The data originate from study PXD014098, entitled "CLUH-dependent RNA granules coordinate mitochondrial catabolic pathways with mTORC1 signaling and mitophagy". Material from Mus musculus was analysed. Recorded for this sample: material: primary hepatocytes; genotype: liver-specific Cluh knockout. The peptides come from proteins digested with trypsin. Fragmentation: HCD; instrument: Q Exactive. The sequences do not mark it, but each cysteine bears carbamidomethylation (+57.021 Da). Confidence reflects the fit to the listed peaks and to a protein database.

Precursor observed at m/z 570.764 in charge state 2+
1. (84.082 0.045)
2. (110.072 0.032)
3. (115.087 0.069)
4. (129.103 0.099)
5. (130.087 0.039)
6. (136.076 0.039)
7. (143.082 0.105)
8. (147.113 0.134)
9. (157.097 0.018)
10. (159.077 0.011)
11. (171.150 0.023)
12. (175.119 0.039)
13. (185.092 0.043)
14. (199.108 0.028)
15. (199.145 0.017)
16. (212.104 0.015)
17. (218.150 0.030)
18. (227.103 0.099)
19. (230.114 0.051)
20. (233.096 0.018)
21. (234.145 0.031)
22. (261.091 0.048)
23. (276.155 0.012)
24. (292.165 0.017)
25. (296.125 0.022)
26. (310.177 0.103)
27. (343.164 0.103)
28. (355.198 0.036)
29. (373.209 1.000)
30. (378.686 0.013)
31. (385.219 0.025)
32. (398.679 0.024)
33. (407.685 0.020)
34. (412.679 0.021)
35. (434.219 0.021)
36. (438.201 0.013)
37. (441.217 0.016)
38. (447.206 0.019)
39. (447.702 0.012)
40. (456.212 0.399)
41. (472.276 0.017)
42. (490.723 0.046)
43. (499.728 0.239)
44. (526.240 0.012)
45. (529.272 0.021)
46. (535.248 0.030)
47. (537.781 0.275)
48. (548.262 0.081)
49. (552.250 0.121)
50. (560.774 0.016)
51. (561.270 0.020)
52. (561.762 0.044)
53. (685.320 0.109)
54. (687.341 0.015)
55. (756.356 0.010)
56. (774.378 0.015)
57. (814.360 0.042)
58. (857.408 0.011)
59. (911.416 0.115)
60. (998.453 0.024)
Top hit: AASPEHNCVR
Assignment confidence: 0.99
Chemical formula: C45H73N17O16S | Calculated monoisotopic mass: 1139.5142 Da | Explained intensity: 40% | Backbone bonds with an ion: 8 of 9 | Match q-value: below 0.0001 | Source protein: Acyl-coenzyme A synthetase ACSM5, mitochondrial (Acsm5, Q8BGA8) | Order not fixed by the main ion series: C8-V9
Annotation:
imm H: 110.072
a2: 115.087
b2: 143.082
y1: 175.119
b3-H2O: 212.104
b3: 230.114
y5++: 343.164
y6-H2O++: 398.679
y6++: 407.685
y3: 434.219
b5-H2O: 438.201
y7-H2O++: 447.206
y7-NH3++: 447.702
b5: 456.212
y8-H2O++: 490.723
y8++: 499.728
y9-H2O++: 526.240
y9++: 535.248
y4: 548.262
precursor-H2O++: 561.762
y5: 685.320
y6: 814.360
y7: 911.416
y8: 998.453
Another precursor seems to contribute: RLDSGSASM[Oxidation]AK (2+), giving y1 147.113, y2 218.150, b3 385.219, b5 529.272, b7 687.341, b8 774.378